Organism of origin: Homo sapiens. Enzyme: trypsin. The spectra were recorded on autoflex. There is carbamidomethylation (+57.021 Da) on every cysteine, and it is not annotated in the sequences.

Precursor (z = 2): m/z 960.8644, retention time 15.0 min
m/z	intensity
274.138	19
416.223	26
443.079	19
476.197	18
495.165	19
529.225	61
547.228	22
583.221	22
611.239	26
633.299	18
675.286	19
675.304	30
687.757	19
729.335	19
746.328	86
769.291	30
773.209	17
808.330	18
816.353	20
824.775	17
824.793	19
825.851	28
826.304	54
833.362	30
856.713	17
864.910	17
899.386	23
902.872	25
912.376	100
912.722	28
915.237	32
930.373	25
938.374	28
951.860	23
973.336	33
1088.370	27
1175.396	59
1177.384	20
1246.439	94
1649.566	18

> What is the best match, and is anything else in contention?
SSVDSAQASDM[Oxidation]GGES[Phospho]PGSR - firm, 98%

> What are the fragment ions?
y4 416.223 | y5 583.221 | y7 769.291 | y8 826.304 | y9 973.336 | y10 1088.370 | y11 1175.396 | y12 1246.439 | y13^2 687.757 | b3 274.138 | b5 476.197 | b6 547.228 | b7 675.286 | b8 746.328 | b9 833.362 | b6-H2O 529.225 | b10-H2O 930.373 | p-H2O^2 951.860

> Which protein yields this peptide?
Lipopolysaccharide-responsive and beige-like anchor protein (LRBA, P50851), residues 1753 to 1771.

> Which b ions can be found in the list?
b3, b5, b6, b7, b8 and b9.

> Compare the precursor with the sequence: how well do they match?
With a calculated m/z of 960.8675, the error comes to -3.2 ppm.

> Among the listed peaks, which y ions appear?
y4, y5, y7, y8, y9, y10, y11, y12 and y13.